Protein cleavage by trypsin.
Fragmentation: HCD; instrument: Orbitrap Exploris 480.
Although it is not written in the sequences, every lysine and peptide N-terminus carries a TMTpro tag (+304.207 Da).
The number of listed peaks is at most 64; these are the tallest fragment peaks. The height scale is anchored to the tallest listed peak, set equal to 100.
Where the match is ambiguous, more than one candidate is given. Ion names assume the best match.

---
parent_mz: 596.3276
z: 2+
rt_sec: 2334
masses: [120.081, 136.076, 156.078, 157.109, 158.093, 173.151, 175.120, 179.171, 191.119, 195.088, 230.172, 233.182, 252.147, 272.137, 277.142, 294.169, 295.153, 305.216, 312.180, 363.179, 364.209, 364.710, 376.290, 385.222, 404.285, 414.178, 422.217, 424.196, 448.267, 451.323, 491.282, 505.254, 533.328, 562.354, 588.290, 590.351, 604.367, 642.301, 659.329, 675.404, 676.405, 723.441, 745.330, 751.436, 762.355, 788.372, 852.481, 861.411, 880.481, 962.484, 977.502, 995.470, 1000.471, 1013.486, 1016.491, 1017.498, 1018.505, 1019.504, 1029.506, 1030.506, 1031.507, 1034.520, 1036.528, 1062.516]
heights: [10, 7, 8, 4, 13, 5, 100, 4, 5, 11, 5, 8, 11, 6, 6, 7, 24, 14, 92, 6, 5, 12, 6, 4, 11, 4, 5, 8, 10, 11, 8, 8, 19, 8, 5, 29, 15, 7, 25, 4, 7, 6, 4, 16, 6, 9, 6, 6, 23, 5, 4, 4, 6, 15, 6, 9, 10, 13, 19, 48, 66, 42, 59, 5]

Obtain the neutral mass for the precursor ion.
A neutral mass of 1190.641 Da follows from (m/z − 1.00728) × 2.

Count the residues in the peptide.
Residue count: 7.

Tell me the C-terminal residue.
Residue: arginine (R).

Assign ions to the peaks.
175.120	y1
312.180	y2
588.290	y4
659.329	y5
788.372	y6
404.285	b1
533.328	b2
604.367	b3
751.436	b4
880.481	b5
157.109	y1-H2O
158.093	y1-NH3
294.169	y2-H2O
295.153	y2-NH3
424.196	y3-NH3
642.301	y5-NH3
376.290	a1
723.441	a4
852.481	a5
414.178	int FEH
120.081	imm F
305.216	cleaved tag

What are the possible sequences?
VEAFEHR
Posterior probability: 99%

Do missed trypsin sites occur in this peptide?
There are none.

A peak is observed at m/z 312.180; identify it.
The peak at m/z 312.180 is assigned to y2, which represents the last 2 residues (HR), charge 1+.

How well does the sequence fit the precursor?
Calculated m/z 596.3257 implies an error of +3.2 ppm.

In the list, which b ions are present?
b1, b2, b3, b4 and b5.